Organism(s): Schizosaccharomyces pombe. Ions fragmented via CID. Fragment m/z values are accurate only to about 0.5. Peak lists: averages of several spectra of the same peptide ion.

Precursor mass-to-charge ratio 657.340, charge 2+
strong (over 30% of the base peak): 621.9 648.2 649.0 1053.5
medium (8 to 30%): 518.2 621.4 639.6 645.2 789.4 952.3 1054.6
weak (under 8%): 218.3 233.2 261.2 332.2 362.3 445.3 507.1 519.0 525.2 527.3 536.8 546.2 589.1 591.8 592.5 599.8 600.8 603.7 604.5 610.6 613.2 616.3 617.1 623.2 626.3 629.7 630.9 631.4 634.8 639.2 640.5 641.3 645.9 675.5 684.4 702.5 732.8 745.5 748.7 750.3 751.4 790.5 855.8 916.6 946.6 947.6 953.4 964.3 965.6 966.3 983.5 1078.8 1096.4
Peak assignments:
- y2, 218.3
- y3, 332.2
- y4, 445.3
- y5, 546.2
- y6, 675.5
- y7, 789.4
- y8, 952.3
- y9, 1053.5
- b2, 261.2
- b3, 362.3
- b4, 525.2
- b5, 639.6
- b9, 1096.4
- y9-H2O++, 518.2
- b5-H2O, 621.4
- b6-H2O, 750.3
- b6-NH3, 751.4
- b8-NH3, 965.6
- a2, 233.2
- prec-H2O++, 648.2
- b5 13C, 640.5
- y7 13C, 790.5
- y8 13C, 953.4
- y9 13C, 1054.6
Proposed sequence: LFTYNETLNAK
Certainty: firm, 99%
PTMs: none
Calculated monoisotopic mass: 1312.6663 Da
Share of listed intensity explained: 57%
Bond coverage: 8 of 10